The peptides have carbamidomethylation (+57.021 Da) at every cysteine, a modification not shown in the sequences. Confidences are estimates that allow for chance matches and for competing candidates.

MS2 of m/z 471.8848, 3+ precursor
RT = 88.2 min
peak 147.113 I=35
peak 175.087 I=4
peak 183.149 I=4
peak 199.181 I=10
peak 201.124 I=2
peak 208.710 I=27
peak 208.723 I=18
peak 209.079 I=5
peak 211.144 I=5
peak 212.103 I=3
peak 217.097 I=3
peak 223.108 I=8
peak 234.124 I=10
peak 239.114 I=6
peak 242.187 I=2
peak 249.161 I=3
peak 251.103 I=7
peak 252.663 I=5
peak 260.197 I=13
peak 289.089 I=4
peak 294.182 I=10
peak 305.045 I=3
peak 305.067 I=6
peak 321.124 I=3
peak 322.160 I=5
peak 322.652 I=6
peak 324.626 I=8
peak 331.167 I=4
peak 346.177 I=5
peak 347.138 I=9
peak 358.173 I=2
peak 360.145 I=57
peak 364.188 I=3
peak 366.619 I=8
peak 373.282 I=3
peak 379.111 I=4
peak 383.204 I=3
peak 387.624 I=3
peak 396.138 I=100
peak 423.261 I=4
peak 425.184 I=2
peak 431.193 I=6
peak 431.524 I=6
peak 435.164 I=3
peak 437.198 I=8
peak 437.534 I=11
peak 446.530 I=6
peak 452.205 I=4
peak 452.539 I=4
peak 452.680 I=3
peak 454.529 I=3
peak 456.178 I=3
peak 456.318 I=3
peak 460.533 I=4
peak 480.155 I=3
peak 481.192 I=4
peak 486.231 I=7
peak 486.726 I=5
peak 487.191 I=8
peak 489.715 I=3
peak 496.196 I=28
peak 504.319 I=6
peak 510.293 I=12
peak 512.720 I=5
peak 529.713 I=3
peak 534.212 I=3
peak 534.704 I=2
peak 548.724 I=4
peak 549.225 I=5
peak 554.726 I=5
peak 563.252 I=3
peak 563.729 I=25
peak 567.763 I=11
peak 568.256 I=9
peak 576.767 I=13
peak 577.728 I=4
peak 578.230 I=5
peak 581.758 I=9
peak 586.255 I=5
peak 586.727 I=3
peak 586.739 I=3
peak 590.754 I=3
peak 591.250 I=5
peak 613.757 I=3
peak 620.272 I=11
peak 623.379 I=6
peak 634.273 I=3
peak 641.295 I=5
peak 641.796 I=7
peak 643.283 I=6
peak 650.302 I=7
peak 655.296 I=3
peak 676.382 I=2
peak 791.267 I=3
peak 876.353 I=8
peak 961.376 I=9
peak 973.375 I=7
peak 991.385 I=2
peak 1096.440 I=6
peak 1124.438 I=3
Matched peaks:
mz,ion
147.113,y1+
234.124,a2+
242.187,y2-H2O+
260.197,y2+
346.177,int ISY-H2O
364.188,int ISY
423.261,y3+
425.184,b3+
486.231,y8-H2O++
486.726,y8-NH3++
510.293,y4+
567.763,y9-H2O++
568.256,y9-NH3++
576.767,y9++
623.379,y5+
641.295,y10-H2O++
641.796,y10-H2O++ iso1
650.302,y10++
791.267,b6+
973.375,b8-H2O+
991.385,b8+
First choice: NFYNVDISYLK, carrying a calcium ion in place of two protons (+37.947 Da) at an undetermined site (strong, 90%)
From protein: Cathepsin B (Ctsb, P10605) | Protein positions: 46-56 | Measured neutral mass: 1412.633 Da

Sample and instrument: Species sampled: Mus musculus. Conditions of this sample: material: cerebrospinal fluid. The digestion used trypsin. How were the spectra acquired? On Q Exactive HF, using HCD.